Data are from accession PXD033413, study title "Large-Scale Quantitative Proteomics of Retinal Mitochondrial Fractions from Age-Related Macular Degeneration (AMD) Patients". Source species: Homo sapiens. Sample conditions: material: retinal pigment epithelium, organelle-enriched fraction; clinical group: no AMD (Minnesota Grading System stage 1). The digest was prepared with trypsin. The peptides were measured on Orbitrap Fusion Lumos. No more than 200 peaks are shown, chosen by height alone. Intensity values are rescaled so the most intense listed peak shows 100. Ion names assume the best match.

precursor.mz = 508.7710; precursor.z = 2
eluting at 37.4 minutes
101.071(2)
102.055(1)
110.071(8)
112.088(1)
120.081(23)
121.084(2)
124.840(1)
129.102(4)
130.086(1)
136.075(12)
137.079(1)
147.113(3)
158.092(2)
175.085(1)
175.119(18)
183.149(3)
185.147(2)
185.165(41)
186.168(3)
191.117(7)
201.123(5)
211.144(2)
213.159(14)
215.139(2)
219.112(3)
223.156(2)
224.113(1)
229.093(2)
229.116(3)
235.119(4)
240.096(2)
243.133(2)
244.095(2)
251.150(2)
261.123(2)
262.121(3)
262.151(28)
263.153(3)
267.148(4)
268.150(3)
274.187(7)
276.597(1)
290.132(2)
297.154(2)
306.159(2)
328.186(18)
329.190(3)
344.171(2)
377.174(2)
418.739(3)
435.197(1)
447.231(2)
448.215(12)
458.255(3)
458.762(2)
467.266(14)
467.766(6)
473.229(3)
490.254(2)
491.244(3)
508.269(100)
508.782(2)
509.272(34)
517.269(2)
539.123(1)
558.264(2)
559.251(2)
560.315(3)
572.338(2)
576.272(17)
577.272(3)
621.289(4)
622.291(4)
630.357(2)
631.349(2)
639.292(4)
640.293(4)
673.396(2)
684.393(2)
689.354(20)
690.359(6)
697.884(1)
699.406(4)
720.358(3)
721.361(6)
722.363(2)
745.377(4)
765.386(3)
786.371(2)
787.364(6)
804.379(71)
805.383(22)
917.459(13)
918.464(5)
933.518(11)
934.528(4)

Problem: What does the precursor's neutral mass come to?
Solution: Evaluating 2 × (m/z − 1.00728) gives 1015.527 Da.

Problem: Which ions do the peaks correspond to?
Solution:
immonium Q	101.071
immonium R-NH3	112.088
y1-NH3	158.092
y1	175.119
a2	185.165
a2 isotope	186.168
internal LD-CO	201.123
b2	213.159
internal LD	229.116
y2	262.151
y2 isotope	263.153
b3	328.186
b3 isotope	329.190
y3	377.174
y4	448.215
y5-H2O	558.264
y5-NH3	559.251
y5	576.272
y5 isotope	577.272
y6	689.354
y6 isotope	690.359
y7-H2O	786.371
y7-NH3	787.364
y7	804.379
y7 isotope	805.383
y8	917.459
y8 isotope	918.464

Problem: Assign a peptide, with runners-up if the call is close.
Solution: VLDLQADSR
Confidence: high, 99%
Other possibilities: none close